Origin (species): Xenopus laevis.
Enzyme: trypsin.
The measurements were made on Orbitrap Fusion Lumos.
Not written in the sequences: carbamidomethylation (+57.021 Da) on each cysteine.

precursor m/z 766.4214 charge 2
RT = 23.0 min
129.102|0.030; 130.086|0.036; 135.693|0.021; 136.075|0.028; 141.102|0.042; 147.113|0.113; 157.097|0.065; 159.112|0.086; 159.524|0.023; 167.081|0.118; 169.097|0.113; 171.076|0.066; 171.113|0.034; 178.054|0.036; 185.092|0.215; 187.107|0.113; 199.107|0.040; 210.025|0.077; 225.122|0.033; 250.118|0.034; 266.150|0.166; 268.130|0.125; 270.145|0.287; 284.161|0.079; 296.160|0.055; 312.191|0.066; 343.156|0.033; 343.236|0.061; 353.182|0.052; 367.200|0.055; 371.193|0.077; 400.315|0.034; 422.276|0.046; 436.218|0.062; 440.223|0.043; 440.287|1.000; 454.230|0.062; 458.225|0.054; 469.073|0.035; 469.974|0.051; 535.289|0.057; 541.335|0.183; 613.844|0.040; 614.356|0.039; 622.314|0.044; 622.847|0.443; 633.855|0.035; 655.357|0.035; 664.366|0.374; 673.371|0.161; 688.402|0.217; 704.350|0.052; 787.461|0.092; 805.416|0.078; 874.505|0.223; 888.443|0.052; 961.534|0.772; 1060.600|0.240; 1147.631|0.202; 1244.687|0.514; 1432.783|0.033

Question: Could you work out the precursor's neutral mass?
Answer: From (m/z − 1.00728) × 2 we get 1530.828 Da.

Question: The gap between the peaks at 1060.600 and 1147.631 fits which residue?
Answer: A gap of 87.031 fits serine (S), residue mass 87.032.

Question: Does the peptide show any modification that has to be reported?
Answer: No, none.

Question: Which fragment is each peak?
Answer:
y1 +K	147.113
y3 +PV	343.236
y4 +P	440.287
y5 +T	541.335
y6 +F	688.402
y8 +SV	874.505
y9 +S	961.534
y10 +V	1060.600
y11 +S	1147.631
y12 +P	1244.687
y12(2+)	622.847
y13(2+) +T	673.371
b2 +VS	187.107
y1-H2O	129.102
y1-NH3	130.086
y4-H2O	422.276
y12-H2O(2+)	613.844
y13-H2O(2+)	664.366
b2-H2O	169.097
b3-H2O	270.145
b4-H2O	367.200
b5-H2O	454.230
a2	159.112
int. PS-CO	157.097
int. PS-H2O	167.081
int. TP-CO	171.113
int. PS	185.092
int. TP	199.107
int. PSV-H2O	266.150
int. PSV	284.161
int. TPP	296.160
int. PSVS	371.193
int. PSVSS	458.225

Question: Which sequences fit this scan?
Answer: VSTPSVSSVFTPPVK
Conf.: confident
Other candidates: none in contention

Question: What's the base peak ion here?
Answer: The peak at m/z 440.287 comes from y4, that is, the last 4 residues (PPVK), charge 1+.

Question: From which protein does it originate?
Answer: Nucleoporin NUP53 (I1VEB0), residues 248 to 262 (not unique: other genes encoding it, 4).